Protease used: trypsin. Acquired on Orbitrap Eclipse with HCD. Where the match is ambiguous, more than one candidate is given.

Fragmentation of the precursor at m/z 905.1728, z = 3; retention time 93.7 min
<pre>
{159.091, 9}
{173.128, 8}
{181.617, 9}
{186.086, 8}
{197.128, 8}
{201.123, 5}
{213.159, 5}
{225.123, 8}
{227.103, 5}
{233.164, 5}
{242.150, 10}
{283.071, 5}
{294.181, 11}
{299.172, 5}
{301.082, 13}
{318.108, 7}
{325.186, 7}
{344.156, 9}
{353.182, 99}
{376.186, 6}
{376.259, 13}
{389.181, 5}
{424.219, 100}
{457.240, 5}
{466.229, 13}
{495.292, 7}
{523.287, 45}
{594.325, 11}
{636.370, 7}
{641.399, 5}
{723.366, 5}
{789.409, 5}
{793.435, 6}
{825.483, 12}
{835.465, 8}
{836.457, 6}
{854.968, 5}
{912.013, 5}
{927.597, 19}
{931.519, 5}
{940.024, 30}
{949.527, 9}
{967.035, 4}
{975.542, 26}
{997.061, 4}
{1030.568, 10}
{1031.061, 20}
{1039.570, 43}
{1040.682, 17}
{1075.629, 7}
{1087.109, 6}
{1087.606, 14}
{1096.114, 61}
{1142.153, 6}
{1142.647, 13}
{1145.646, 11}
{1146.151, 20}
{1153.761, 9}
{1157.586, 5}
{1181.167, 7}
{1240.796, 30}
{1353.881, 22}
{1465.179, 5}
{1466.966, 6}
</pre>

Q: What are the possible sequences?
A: [-17.0265]-QIQAVIQAGIFQQLRTVLEKGDFK 0.99

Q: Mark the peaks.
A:
173.128 int. TV-CO
197.128 a2
201.123 int. TV
213.159 int. VI
225.123 b2
242.150 int. IQ
294.181 y2
299.172 int. QAV
325.186 a3
353.182 b3
424.219 b4
466.229 y4
495.292 a5
523.287 b5
594.325 y5
636.370 b6
723.366 y6
835.465 b8
836.457 y7
854.968 y14^2
931.519 y16-NH3^2
940.024 y16^2
967.035 y17-NH3^2
975.542 y17^2
1030.568 y18-H2O^2
1031.061 y18-NH3^2
1039.570 y18^2
1087.109 y19-H2O^2
1087.606 y19-NH3^2
1096.114 y19^2
1145.646 y20^2
1146.151 y20^2+i
1181.167 y21^2

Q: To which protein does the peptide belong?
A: Importin subunit alpha (Pen, P52295), residues 358 to 381.

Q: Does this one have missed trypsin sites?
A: The sequence shows 2: after R15 and K20.